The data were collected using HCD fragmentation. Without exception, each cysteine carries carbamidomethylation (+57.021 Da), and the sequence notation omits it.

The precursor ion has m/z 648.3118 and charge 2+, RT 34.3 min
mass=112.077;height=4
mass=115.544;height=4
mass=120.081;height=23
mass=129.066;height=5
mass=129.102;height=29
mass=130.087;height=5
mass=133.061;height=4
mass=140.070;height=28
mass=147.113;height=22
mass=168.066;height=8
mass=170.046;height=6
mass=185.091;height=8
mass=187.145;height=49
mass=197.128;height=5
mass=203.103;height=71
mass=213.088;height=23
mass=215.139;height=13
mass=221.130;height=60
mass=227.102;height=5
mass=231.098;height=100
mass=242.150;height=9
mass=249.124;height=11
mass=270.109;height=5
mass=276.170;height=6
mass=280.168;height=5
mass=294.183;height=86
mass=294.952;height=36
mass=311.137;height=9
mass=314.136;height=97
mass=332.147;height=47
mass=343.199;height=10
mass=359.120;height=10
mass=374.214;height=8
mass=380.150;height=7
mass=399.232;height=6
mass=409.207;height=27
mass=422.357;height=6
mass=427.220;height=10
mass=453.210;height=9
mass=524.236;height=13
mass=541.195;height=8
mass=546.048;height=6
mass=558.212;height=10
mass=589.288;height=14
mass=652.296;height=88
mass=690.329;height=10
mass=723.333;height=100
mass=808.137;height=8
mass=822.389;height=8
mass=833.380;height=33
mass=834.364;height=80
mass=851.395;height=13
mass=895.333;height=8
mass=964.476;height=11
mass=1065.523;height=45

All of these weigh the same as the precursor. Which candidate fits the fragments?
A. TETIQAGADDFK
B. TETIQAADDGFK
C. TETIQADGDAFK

The answer is A, TETIQAGADDFK.

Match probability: 0.99
Peak assignments: 120.081 = imm. F; 129.066 = internal-AG; 129.102 = y1-H2O; 130.087 = y1-NH3; 147.113 = y1; 187.145 = internal-TI-CO; 197.128 = internal-TI-H2O; 203.103 = a2; 213.088 = b2-H2O; 215.139 = internal-TI; 231.098 = b2; 242.150 = internal-IQ; 276.170 = y2-H2O; 294.183 = y2; 314.136 = b3-H2O; 332.147 = b3; 343.199 = internal-TIQ; 359.120 = internal-GADD; 409.207 = y3; 427.220 = b4-H2O; 524.236 = y4; 652.296 = y6; 723.333 = y7; 833.380 = y8-H2O; 834.364 = y8-NH3; 851.395 = y8; 964.476 = y9; 1065.523 = y10